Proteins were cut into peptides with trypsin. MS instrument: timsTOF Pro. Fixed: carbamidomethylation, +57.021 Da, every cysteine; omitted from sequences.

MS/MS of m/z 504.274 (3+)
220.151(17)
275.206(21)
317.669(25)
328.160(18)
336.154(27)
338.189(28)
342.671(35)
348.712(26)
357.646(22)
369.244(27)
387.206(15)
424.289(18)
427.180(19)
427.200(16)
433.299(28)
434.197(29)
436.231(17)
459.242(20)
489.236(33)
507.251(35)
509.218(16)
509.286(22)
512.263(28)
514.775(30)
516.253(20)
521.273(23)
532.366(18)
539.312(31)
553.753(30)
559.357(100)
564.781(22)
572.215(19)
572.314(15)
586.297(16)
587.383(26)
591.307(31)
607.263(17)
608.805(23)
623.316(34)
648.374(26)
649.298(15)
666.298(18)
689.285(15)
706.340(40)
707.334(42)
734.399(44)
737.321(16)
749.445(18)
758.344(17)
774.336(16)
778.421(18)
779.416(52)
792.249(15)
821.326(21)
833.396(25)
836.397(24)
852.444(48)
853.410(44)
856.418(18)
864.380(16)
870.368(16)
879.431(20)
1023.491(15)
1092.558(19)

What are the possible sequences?
KIVFAVFDNSDKK
Probability: 0.90
Other contenders: none

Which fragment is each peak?
y_2 275.206 | y_7 2+ 427.200 | y_9 2+ 512.263 | b_5 559.357 | y_5 591.307 | y_6 706.340 | y_7 853.410 | y_9 1023.491